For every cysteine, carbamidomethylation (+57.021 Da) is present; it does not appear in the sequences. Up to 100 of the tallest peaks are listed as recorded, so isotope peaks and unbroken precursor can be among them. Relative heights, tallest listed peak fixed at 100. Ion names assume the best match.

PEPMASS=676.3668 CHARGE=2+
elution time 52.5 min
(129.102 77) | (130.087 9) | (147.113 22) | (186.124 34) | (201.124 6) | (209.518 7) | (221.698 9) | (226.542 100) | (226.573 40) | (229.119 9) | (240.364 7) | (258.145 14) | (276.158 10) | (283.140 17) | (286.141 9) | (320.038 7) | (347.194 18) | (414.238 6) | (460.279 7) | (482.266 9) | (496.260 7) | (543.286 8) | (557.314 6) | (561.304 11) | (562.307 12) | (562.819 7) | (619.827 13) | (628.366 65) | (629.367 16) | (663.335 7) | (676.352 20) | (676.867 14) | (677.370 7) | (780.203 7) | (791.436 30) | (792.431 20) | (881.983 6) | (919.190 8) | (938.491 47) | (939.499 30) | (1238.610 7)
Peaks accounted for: 147.113 -> y1, 276.158 -> y2, 347.194 -> y3, 460.279 -> y4, 628.366 -> y6, 791.436 -> y7, 938.491 -> y8, 562.307 -> y10++, 619.827 -> y11++, 229.119 -> b2, 286.141 -> b3, 414.238 -> b4, 561.304 -> b5, 129.102 -> y1-H2O, 130.087 -> y1-NH3, 543.286 -> b5-H2O, 201.124 -> a2, 258.145 -> a3, 186.124 -> internal-GK, 482.266 -> internal-PALAE, 496.260 -> internal-GKFY, 629.367 -> y6 isotope, 939.499 -> y8 isotope
Sequences that fit:
1. IDGKFYPALAEK (secure, 99%)
Modifications: none | Monoisotopic mass: 1350.7184 Da | Mass error: +0.5 ppm | Matched intensity: 61% | Cleavages seen: 10 of 11 | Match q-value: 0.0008 | Observed mass: 1350.719 Da | Termini: one end was not made by the enzyme | Stretches of unproven order: P7-A8

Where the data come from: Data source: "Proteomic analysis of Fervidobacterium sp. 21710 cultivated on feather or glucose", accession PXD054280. Sample conditions: organism: Fervidobacterium sp; strain: DSM 21710; genome: CP126500. Cleavage enzyme: trypsin. These spectra were measured on Orbitrap Exploris 480.